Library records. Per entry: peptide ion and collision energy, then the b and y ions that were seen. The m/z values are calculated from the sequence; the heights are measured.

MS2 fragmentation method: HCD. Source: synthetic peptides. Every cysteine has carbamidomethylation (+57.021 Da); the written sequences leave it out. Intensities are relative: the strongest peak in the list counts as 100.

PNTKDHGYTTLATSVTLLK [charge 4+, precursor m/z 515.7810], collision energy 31
[558.2595 100] <b(10) 2+>
[660.4291 86] <y(6)>
[474.3286 77] <y(4)>
[761.4767 68] <y(7)>
[573.3970 54] <y(5)>
[614.8015 54] <b(11) 2+>
[260.1969 44] <y(2)>
[147.1128 36] <y(1)>
[650.3200 36] <b(12) 2+>
[832.5139 29] <y(8)>
[212.1030 26] <b(2)>
[507.7356 19] <b(9) 2+>
[373.2809 15] <y(3)>
[187.1441 14] <y(3) 2+>
[381.2420 11] <y(7) 2+>
[457.2118 10] <b(8) 2+>
[313.1506 8] <b(3)>
[700.8439 8] <b(13) 2+>
[467.5650 7] <b(13) 3+>
[347.1694 6] <b(6) 2+>
[693.3315 6] <b(6)>
[375.6801 5] <b(7) 2+>
[502.2838 3] <y(14) 3+>
[1014.4639 2] <b(9)>

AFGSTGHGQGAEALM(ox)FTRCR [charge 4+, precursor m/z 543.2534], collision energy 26
[651.3002 100] <y(18) 3+>
[219.1128 9] <b(2)>
[632.2931 9] <y(17) 3+>
[700.3231 9] <y(19) 3+>
[756.8560 6] <y(13) 2+>
[603.2824 5] <y(16) 3+>
[521.2354 3] <b(6)>
[550.5927 3] <y(14) 3+>
[569.5999 3] <y(15) 3+>
[664.3159 2] <y(11) 2+>
[276.1343 1] <b(3)>
[535.7653 1] <y(8) 2+>
[600.2866 1] <y(9) 2+>
[728.3452 1] <y(12) 2+>
[825.3854 1] <y(14) 2+>
[853.8961 1] <y(15) 2+>

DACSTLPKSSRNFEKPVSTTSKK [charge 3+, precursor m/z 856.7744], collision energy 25
[961.0287 100] <y(17) 2+>
[1111.6106 25] <y(20) 2+>
[861.4174 20] <b(15) 2+>
[347.1020 15] <b(3)>
[847.4883 15] <y(8)>
[848.4548 15] <y(15) 2+>
[1017.5707 15] <y(18) 2+>
[1068.0946 15] <y(19) 2+>
[797.3699 10] <b(14) 2+>
[147.1128 5] <y(1)>
[1191.6260 5] <y(21) 2+>
[1211.6052 5] <b(22) 2+>

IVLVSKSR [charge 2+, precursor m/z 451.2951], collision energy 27
[689.4304 100] <y(6)>
[345.2189 67] <y(6) 2+>
[213.1598 59] <b(2)>
[576.3464 44] <y(5)>
[477.2780 43] <y(4)>
[394.7531 29] <y(7) 2+>
[326.2438 17] <b(3)>
[788.4988 9] <y(7)>
[288.6768 5] <y(5) 2+>
[390.2459 4] <y(3)>
[262.1510 3] <y(2)>
[175.1190 2] <y(1)>
[425.3122 2] <b(4)>
[239.1426 1] <y(4) 2+>

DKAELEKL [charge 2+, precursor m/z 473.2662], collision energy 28
[702.4033 100] <y(6)>
[415.7527 47] <y(7) 2+>
[260.1969 43] <y(2)>
[686.3356 35] <b(6)>
[244.1292 34] <b(2)>
[631.3661 29] <y(5)>
[502.3235 21] <y(4)>
[132.1019 20] <y(1)>
[444.2089 18] <b(4)>
[315.1663 16] <b(3)>
[557.2930 16] <b(5)>
[814.4305 14] <b(7)>
[389.2395 13] <y(3)>
[407.7189 6] <b(7) 2+>